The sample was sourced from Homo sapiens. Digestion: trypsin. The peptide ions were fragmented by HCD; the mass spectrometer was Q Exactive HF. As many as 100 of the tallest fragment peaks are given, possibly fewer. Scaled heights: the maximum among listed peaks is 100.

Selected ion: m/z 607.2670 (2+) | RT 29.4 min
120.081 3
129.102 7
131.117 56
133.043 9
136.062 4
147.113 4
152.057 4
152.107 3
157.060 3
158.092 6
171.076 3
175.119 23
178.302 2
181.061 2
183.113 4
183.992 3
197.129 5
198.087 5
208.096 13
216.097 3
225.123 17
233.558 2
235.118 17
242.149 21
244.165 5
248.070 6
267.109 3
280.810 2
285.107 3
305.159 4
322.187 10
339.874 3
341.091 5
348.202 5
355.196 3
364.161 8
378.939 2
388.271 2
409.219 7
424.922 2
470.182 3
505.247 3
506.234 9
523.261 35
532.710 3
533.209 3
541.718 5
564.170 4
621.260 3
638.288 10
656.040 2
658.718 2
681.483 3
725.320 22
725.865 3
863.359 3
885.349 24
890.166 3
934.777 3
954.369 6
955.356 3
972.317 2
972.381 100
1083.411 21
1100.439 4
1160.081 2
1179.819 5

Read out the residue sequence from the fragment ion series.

Precursor m/z 607.2670 at 2+ works out to 1212.519 Da neutral mass.

The y series goes from the C-terminus, and its starting value is water plus a proton (19.018):
y1 175.119: +156.101 = R
y2 322.187: +147.068 = F
y3 409.219: +87.032 = S
y4 523.261: +114.042 = N
y5 638.288: +115.027 = D
y6 725.320: +87.032 = S
y7 885.349: +160.029 = C(+57.02)
y8 972.381: +87.032 = S
y9 1100.439: +128.058 = Q
Interval from the last y ion to the full peptide (MH+): 113.09 = L/I

The matching sequence is LQSC[Carbamidomethyl]SDNSFR, which has a calculated mass of 1212.519 Da. The mass differences alone cannot distinguish L from I.

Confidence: very strong
What each peak is: Imm-F 120.081 | Imm-C(cam) 133.043 | y1-NH3 158.092 | y1 175.119 | int QS-H2O 198.087 | int QS 216.097 | b2-NH3 225.123 | b2 242.149 | int SC[Carbamidomethyl] 248.070 | y2-NH3 305.159 | y2 322.187 | y3 409.219 | y4-H2O 505.247 | y4-NH3 506.234 | y4 523.261 | y9-H2O^2 541.718 | y5-NH3 621.260 | y5 638.288 | y6 725.320 | y7 885.349 | y8-H2O 954.369 | y8-NH3 955.356 | y8 972.381 | y9-NH3 1083.411 | y9 1100.439